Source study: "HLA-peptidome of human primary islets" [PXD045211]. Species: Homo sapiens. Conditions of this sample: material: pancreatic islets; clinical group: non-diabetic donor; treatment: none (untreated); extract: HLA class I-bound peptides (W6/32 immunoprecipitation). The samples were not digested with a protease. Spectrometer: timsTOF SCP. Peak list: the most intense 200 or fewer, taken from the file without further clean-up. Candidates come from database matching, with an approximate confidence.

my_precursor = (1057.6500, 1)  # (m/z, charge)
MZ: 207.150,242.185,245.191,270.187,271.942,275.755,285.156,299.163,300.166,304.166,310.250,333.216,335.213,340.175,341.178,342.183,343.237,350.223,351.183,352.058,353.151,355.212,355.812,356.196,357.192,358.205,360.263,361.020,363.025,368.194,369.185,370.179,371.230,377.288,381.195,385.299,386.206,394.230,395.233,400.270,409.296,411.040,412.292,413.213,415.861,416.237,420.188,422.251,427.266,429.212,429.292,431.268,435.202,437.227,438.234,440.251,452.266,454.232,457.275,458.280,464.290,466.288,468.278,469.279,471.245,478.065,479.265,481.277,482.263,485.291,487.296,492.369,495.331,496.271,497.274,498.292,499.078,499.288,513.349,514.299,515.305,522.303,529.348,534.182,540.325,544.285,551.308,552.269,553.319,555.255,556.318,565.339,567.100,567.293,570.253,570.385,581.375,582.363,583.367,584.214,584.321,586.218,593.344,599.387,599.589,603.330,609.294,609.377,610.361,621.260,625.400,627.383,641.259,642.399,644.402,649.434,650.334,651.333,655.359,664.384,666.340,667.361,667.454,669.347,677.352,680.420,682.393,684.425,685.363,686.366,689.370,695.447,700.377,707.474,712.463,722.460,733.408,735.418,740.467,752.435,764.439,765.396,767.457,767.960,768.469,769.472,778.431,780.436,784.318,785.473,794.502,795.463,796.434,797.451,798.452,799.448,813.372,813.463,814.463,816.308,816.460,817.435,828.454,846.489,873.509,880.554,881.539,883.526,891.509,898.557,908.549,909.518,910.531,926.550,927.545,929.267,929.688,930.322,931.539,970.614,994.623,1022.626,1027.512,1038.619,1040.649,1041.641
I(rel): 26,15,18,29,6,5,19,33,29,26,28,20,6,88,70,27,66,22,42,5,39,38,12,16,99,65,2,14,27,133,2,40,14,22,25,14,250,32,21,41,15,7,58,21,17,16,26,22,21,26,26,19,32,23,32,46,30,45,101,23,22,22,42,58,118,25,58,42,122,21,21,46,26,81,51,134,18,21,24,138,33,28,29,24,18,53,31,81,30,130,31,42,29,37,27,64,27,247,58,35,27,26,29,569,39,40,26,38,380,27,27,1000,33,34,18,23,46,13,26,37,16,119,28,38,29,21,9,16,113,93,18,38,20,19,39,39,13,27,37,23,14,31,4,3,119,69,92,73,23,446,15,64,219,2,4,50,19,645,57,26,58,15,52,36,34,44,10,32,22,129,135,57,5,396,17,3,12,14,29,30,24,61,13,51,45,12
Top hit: KLTNGIWIL
Estimated confidence: 99%
Modified residues: none; Molecular formula: C51H84N12O12; Theoretical neutral mass: 1056.6332 Da; Precursor error: +9.0 ppm; Explained intensity: 47%; Cleavages seen: 7 of 8; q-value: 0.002; From protein: AP-2 complex subunit beta (AP2B1, P63010); Residues: 892-900; Taxon: Homo sapiens; Measured neutral mass: 1056.643 Da; Order not shown by the fragments: K1-L2
Marked peaks: b2 (242.185) | y2 (245.191) | internal-NGI (285.156) | b3 (343.237) | internal-GIW (357.192) | internal-LTNG (386.206) | y3 (431.268) | b4-NH3 (440.251) | b4 (457.275) | b4 isotope (458.280) | b5 (514.299) | b5 isotope (515.305) | a6 (599.387) | b6-H2O (609.377) | b6-NH3 (610.361) | b6 (627.383) | a7 (785.473) | b7-H2O (795.463) | b7-NH3 (796.434) | b7-NH3 isotope (797.451) | y7-H2O (798.452) | y7-NH3 (799.448) | b7 (813.463) | b7 isotope (814.463) | y7 (816.460) | a8 (898.557) | b8-H2O (908.549) | b8-NH3 (909.518) | b8-NH3 isotope (910.531) | b8 (926.550) | b8 isotope (927.545)